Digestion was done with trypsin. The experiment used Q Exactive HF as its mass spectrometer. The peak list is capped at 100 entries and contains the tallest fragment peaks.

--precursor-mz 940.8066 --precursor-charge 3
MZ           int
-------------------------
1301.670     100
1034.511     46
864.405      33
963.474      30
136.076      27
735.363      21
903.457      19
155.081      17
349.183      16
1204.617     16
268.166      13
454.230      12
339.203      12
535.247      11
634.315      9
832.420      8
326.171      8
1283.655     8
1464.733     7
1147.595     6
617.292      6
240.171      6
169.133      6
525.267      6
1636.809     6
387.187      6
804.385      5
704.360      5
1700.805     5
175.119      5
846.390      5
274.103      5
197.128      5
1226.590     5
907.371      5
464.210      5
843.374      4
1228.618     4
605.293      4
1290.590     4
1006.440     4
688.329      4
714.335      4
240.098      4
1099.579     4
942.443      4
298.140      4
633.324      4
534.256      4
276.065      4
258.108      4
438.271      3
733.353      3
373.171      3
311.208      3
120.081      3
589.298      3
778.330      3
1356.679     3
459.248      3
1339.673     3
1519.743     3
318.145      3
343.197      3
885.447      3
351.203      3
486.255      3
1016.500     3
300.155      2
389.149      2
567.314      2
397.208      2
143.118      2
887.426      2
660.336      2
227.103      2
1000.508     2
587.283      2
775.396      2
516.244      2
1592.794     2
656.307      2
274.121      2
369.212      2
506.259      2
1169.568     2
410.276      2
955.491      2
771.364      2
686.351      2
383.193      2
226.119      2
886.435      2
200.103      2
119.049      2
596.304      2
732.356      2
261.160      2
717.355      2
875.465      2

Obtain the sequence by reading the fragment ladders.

Precursor m/z 940.8066, charge 3+, neutral mass 2819.398 Da.

From a start of water plus a proton (19.018), the y ions read from the C-terminal end:
y1 175.119: +156.101 = R
y3 349.183: +174.064 = possibly S + S
y4 464.210: +115.027 = D
y5 535.247: +71.037 = A
y6 634.315: +99.068 = V
y7 735.363: +101.048 = T
y8 864.405: +129.042 = E
y9 963.474: +99.069 = V
y10 1034.511: +71.037 = A
y11 1147.595: +113.084 = L/I
y12 1204.617: +57.022 = G
y13 1301.670: +97.053 = P
y14 1464.733: +163.063 = Y
y15 1592.794: +128.061 = Q
The last y ion falls 1227.61 short of MH+, which corresponds to a gap (residues unknown)

The b series goes from the N-terminus, and its starting value is a proton (1.007):
b 373.171: +372.164 = possibly W + W
b 486.255: +113.084 = L/I
b 633.324: +147.069 = F
b 704.360: +71.036 = A
b 832.420: +128.060 = Q
b 903.457: +71.037 = A
b 1000.508: +97.051 = P
b 1099.579: +99.071 = V
b 1228.618: +129.039 = E
b 1356.679: +128.061 = Q
b 1519.743: +163.064 = Y

These steps get as far as [gap 372.164]LFAQAPVEQYPGLAVETVAD[gap 174.064]R, leaving the gaps open. L is written for L/I.

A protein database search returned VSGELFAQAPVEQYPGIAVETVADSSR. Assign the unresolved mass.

VSGE weighs 372.164, for the gap of 372.164.
SS weighs 174.064, for the gap of 174.064.
Whole peptide: calculated 2819.398 Da, measured 2819.398.

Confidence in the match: high
Annotation:
* 175.12 = y1
* 349.18 = y3
* 464.21 = y4
* 535.25 = y5
* 634.32 = y6
* 735.36 = y7
* 864.41 = y8
* 963.47 = y9
* 1034.51 = y10
* 1147.60 = y11
* 1204.62 = y12
* 1301.67 = y13
* 1464.73 = y14
* 1592.79 = y15
* 373.17 = b4
* 486.26 = b5
* 633.32 = b6
* 704.36 = b7
* 832.42 = b8
* 903.46 = b9
* 1000.51 = b10
* 1099.58 = b11
* 1228.62 = b12
* 1356.68 = b13
* 1519.74 = b14
* 617.29 = y6-NH3
* 717.36 = y7-H2O
* 846.39 = y8-H2O
* 1016.50 = y10-H2O
* 1283.66 = y13-H2O
* 226.12 = b3-H2O
* 686.35 = b7-H2O
* 885.45 = b9-H2O
* 886.44 = b9-NH3
* 875.47 = a9
* 155.08 = internal PG
* 169.13 = internal PV-CO
* 197.13 = internal PV
* 200.10 = internal AQ
* 240.10 = internal EQ-H2O
* 258.11 = internal EQ
* 261.16 = internal LF
* 268.17 = internal APV
* 274.10 = internal SGE
* 300.16 = internal GEL
* 318.15 = internal YPG
* 326.17 = internal PVE
* 339.20 = internal PGIA
* 387.19 = internal SGEL
* 397.21 = internal APVE
* 438.27 = internal PGIAV
* 454.23 = internal PVEQ
* 567.31 = internal PGIAVE
* 120.08 = Imm-F
* 136.08 = Imm-Y